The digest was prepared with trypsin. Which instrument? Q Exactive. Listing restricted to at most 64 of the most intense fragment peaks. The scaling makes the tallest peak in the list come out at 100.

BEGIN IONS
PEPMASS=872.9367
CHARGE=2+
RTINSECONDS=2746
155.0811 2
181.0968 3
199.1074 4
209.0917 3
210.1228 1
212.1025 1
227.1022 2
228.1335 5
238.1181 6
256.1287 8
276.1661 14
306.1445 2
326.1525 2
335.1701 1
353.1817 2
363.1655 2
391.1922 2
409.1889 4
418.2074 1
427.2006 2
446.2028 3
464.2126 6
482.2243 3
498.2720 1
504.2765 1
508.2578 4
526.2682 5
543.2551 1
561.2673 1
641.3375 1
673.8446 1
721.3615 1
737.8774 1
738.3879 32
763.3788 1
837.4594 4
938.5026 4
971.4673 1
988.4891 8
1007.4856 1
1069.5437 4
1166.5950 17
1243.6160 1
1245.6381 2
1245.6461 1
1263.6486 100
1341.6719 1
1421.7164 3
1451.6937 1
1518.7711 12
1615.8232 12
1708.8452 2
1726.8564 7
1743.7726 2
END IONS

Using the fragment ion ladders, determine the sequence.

The uncharged mass of the precursor at m/z 872.9367 (2+) is 1743.859 Da.

y series, read from the C-terminus, beginning at water plus a proton (19.018):
y2 276.1661: +257.1483 = maybe E + K, or R + T; order not shown
y3 391.1922: +115.0261 = D
y4 504.2765: +113.0843 = L/I
y5 641.3375: +137.0610 = H
y6 738.3879: +97.0504 = P
y7 837.4594: +99.0715 = V
y8 938.5026: +101.0432 = T
y9 1069.5437: +131.0411 = M
y10 1166.5950: +97.0513 = P
y11 1263.6486: +97.0536 = P
y13 1421.7164: +158.0678 = maybe A + S, or G + T; order not shown
y14 1518.7711: +97.0547 = P
y15 1615.8232: +97.0521 = P
Beyond the last y ion, up to the whole peptide (MH+): 129.04 = E

b ladder (N-terminus first), start = proton (1.007):
b2 227.1022: +226.0949 = maybe E + P; order not shown
b(n) 482.2243: +255.1221 = an unassigned stretch
b(n) 1007.4856: +525.2613 = an unassigned stretch

The steps fix EPP(158.0678 Da)PPMTVPHLD(257.1483 Da), where a mass stands for residues that they leave open. L = Leu or Ile.

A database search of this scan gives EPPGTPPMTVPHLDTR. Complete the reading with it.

158.0678 = GT (calculated 158.069)
257.1483 = TR (calculated 257.149)
The peptide's calculated mass is 1743.861 Da.

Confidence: 99%
Peak assignments: 155.08 is int(PG), 199.11 is a2, 209.09 is b2-H2O, 227.10 is b2, 238.12 is int(PGT-H2O), 256.13 is int(PGT), 276.17 is y2, 306.14 is b3-H2O, 326.15 is int(PPM), 353.18 is int(PPGT), 363.17 is b4-H2O, 391.19 is y3, 427.20 is int(TPPM), 464.21 is b5-H2O, 482.22 is b5, 504.28 is y4, 526.27 is y9-H2O^2, 561.27 is b6-H2O, 641.34 is y5, 673.84 is y12-H2O^2, 721.36 is y6-NH3, 738.39 is y6, 837.46 is y7, 938.50 is y8, 1007.49 is b10, 1069.54 is y9, 1166.60 is y10, 1245.64 is y11-H2O, 1263.65 is y11, 1421.72 is y13, 1451.69 is b14-H2O, 1518.77 is y14, 1615.82 is y15